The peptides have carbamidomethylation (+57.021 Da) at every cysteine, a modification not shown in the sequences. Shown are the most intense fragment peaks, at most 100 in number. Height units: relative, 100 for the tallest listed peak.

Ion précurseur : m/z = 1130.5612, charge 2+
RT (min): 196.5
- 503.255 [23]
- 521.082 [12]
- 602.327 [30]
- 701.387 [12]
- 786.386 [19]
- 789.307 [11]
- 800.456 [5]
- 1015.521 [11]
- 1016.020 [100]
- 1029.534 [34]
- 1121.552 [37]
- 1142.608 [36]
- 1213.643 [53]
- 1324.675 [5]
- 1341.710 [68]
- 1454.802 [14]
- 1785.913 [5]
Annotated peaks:
503.255: y4
602.327: y5
701.387: y6
800.456: y7
1029.534: y9
1142.608: y10
1213.643: y11
1341.710: y12
1454.802: y13
1785.913: y16
1324.675: y12-NH3
789.307: b7-NH3
1121.552: precursor-H2O^2
Proposed peptide: QAFQDDTIQALNDVVVEQAR - near certain, 99%
Elemental formula: C96H154N28O35
Monoisotopic mass: 2259.1131 Da
Precursor mass error: -2.3 ppm
Intensity explained: 70%
Backbone bonds with an ion: 10 of 19
Protein: Protein SlyX homolog (slyX, Q88NJ9)
Protein positions: 14-33
Organism: Pseudomonas putida
Order not fixed by the main ion series: Q1-Q4, D5-T7, N12-D13, E17-R20

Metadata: The sample was prepared from Pseudomonas putida KT2440. Conditions of this sample: strain: PaW85 (KT2440 isogenic); material: whole cells; genotype: wild type; medium: M9 glucose + casamino acids; time: mid-log phase. Peptides were generated by digestion with trypsin. The spectra were recorded on LTQ Orbitrap XL.